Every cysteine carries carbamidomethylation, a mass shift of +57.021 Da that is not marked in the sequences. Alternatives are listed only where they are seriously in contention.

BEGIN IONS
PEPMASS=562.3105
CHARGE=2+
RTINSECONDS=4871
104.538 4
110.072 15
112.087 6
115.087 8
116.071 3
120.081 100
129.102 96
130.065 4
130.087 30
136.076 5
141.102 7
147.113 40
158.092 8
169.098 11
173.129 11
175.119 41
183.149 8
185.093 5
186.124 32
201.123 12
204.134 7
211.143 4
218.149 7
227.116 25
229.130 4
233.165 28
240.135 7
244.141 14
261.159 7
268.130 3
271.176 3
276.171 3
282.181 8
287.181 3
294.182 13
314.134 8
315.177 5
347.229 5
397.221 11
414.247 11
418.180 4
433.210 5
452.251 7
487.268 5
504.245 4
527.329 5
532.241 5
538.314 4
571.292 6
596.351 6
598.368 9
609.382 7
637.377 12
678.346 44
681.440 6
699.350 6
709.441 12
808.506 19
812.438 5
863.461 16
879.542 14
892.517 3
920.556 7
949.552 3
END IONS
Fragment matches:
- 147.113: y1+ +K
- 218.149: y2+ +A
- 452.251: y4+ +SF
- 678.346: y6+ +PE
- 863.461: y8+ +GK
- 261.159: b2+ +LF
- 129.102: y1-H2O+
- 130.087: y1-NH3+
- 201.123: y2-NH3+
- 233.165: a2+
- 314.134: internal PES
- 532.241: internal PESFA
- 120.081: imm F
Sequences that fit:
1) LFGKPESFAK: 99%
PTMs: none | Molecular formula: C54H82N12O14 | Precursor mass error: -0.8 ppm | Backbone bonds with an ion: 5 of 9 | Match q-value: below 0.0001 | Measured neutral mass: 1122.606 Da
Further peaks fit a co-eluting peptide: SRAPLALPAAR, 2+, precursor 561.84. Ions: y1+ 175.119, b2+ 244.141, b3+ 315.177, y4+ 414.247, y5+ 527.329, b6+ 596.351, y6+ 598.368, y8+ 808.506, y9+ 879.542

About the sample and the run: Derived from Bordetella bronchiseptica. French press lysis; ultracentrifugation into soluble and insoluble fractions; short SDS-PAGE stacking, one gel slice per sample, in-gel trypsin digestion; nanoLC C18 500 mm, 170 min gradient; Q Exactive HCD top-15 DDA. Proteins were cut into peptides with trypsin. Instrument = Q Exactive.